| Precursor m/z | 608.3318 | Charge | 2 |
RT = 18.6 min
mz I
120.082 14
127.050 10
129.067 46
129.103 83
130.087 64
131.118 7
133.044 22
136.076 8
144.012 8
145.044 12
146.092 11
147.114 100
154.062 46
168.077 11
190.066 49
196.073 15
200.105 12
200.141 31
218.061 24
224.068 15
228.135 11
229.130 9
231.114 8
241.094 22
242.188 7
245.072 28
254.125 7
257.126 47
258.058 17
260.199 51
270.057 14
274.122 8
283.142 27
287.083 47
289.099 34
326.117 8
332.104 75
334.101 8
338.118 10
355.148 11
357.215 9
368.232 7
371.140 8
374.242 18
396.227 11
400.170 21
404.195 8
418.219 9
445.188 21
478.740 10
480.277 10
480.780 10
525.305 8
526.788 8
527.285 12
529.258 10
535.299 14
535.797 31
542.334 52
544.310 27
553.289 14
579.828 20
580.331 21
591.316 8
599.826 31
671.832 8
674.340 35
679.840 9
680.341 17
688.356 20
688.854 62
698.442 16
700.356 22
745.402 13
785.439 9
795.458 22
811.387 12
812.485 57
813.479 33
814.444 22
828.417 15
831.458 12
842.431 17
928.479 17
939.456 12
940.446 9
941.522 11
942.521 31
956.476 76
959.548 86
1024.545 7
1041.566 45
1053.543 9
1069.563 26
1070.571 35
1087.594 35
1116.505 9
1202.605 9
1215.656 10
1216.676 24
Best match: GAQFNRPANLK
Reliability: almost certain, 99%
Runners-up: none found
PTMs: none | Intensity explained: 55% | Bond coverage: 9 of 10 | Protein's organism: Homo sapiens | Measured neutral mass: 1214.649 Da | Specificity: one end was not made by the enzyme | Order not shown by the fragments: P7-A8
Matched peaks:
120.082: F immonium
129.067: b2
129.103: y1-H2O
130.087: y1-NH3
147.114: y1
200.105: internal AQ
200.141: internal NL-CO
228.135: internal NL
229.130: a3
242.188: y2-H2O
257.126: b3
260.199: y2
283.142: internal PAN
357.215: y3-NH3
374.242: y3
396.227: internal PANL
404.195: b4
418.219: internal FNR
478.740: b9²⁺
480.277: y8²⁺
480.780: y8²⁺ M+1
525.305: y5-NH3
535.797: y9-NH3²⁺
542.334: y5
544.310: y9²⁺
579.828: y10²⁺
580.331: y10²⁺ M+1
599.826: precursor-NH3²⁺
674.340: b6
698.442: y6
795.458: y7-NH3
812.485: y7
842.431: b8
928.479: a9
939.456: b9-NH3
942.521: y8-NH3
956.476: b9
959.548: y8
1041.566: a10
1069.563: b10
1070.571: y9-NH3

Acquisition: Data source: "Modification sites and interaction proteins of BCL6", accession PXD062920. The sample under study is from Homo sapiens. Experimental condition: material: BCL6 immunocomplex gel band; extract: BCL6 immunoprecipitation, in-gel trypsin digest; treatment: bait: BCL6. Proteolytic enzyme: trypsin. For these measurements the instrument was Orbitrap Fusion Lumos and fragmentation was done by HCD.